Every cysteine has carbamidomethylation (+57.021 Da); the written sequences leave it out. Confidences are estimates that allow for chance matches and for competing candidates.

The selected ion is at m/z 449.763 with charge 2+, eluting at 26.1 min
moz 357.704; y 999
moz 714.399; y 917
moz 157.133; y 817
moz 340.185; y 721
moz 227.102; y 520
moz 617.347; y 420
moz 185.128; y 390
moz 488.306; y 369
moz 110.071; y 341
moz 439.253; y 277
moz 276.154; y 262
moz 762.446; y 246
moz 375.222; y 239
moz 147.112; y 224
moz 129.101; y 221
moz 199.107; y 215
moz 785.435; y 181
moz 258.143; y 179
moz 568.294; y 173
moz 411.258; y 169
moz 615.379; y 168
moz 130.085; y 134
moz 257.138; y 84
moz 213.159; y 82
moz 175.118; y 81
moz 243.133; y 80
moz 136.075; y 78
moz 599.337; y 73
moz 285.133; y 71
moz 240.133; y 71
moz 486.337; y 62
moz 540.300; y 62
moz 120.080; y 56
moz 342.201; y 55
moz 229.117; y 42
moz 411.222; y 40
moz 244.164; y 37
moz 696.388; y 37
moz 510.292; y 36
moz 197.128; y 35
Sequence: IAPELVEK - high
Molecular formula: C41H71N9O13 | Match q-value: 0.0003 | Protein's organism: Flavobacterium johnsoniae | Precursor neutral mass: 897.511 Da | Residues whose order the peaks leave open: none
Labelled peaks:
| m/z | ion |
|---|---|
| 147.112 | y1 |
| 276.154 | y2 |
| 375.222 | y3 |
| 488.306 | y4 |
| 617.347 | y5 |
| 714.399 | y6 |
| 357.704 | y6^2 |
| 785.435 | y7 |
| 185.128 | b2 |
| 411.222 | b4 |
| 129.101 | y1-H2O |
| 130.085 | y1-NH3 |
| 258.143 | y2-H2O |
| 599.337 | y5-H2O |
| 696.388 | y6-H2O |
| 157.133 | a2 |
| 199.107 | PE-CO internal |
| 213.159 | LV internal |
| 227.102 | PE internal |
| 229.117 | VE internal |
| 243.133 | EL internal |
| 340.185 | PEL internal |
| 342.201 | ELV internal |
| 439.253 | PELV internal |
| 568.294 | PELVE internal |

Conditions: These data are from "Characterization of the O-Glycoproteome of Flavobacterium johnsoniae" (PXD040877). The sample was obtained from Flavobacterium johnsoniae UW101. Sample conditions: strain: UW101; material: soluble fraction; extract: SDS-PAGE gel bands, trypsin digest. The digestion used trypsin. MS used: Orbitrap Fusion Lumos.